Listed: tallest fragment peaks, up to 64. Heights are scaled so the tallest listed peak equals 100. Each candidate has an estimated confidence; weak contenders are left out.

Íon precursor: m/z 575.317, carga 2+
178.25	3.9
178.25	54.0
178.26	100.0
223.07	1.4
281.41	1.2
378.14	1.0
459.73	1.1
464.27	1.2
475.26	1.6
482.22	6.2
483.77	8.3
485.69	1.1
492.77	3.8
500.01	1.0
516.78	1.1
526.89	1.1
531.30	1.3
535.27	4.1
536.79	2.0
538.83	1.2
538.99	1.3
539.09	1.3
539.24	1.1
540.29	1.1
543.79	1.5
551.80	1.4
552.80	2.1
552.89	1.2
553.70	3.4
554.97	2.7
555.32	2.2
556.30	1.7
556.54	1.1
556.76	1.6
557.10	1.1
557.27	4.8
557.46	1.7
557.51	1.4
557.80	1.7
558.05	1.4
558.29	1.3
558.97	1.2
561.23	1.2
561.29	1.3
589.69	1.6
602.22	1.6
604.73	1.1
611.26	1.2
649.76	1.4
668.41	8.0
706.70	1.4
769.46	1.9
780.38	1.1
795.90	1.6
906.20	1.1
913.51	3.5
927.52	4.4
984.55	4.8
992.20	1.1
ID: KQLNAITGSAF
Confidence: 90%
PTMs: none
Formula: C51H84N14O16
Explained intensity: 15%
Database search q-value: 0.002
Order taken from the database: K1-L3, N4-A5, G8-S9
Matched peaks:
178.25	3.9 = ?
178.25	54.0 = ?
178.26	100.0 = ?
223.07	1.4 = ?
281.41	1.2 = ?
378.14	1.0 = ?
459.73	1.1 = ?
464.27	1.2 = ?
475.26	1.6 = ?
482.22	6.2 = y5
483.77	8.3 = b10-H2O^2
485.69	1.1 = ?
492.77	3.8 = b10^2
500.01	1.0 = ?
516.78	1.1 = ?
526.89	1.1 = ?
531.30	1.3 = ?
535.27	4.1 = ?
536.79	2.0 = ?
538.83	1.2 = ?
538.99	1.3 = ?
539.09	1.3 = ?
539.24	1.1 = ?
540.29	1.1 = ?
543.79	1.5 = ?
551.80	1.4 = ?
552.80	2.1 = ?
552.89	1.2 = ?
553.70	3.4 = ?
554.97	2.7 = ?
555.32	2.2 = b5
556.30	1.7 = ?
556.54	1.1 = ?
556.76	1.6 = ?
557.10	1.1 = ?
557.27	4.8 = ?
557.46	1.7 = ?
557.51	1.4 = ?
557.80	1.7 = ?
558.05	1.4 = ?
558.29	1.3 = ?
558.97	1.2 = ?
561.23	1.2 = ?
561.29	1.3 = ?
589.69	1.6 = ?
602.22	1.6 = ?
604.73	1.1 = ?
611.26	1.2 = ?
649.76	1.4 = ?
668.41	8.0 = b6
706.70	1.4 = ?
769.46	1.9 = b7
780.38	1.1 = y8
795.90	1.6 = ?
906.20	1.1 = ?
913.51	3.5 = b9
927.52	4.4 = ?
984.55	4.8 = b10
992.20	1.1 = ?

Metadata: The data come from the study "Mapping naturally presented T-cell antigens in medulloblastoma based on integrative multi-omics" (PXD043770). Sample origin: Homo sapiens. Sample conditions: material: brain tumor tissue; clinical group: medulloblastoma; extract: HLA class I immunoprecipitation (W6/32). Proteolytic digestion was not part of the sample preparation. MS/MS on Orbitrap Fusion Lumos, fragmentation by CID.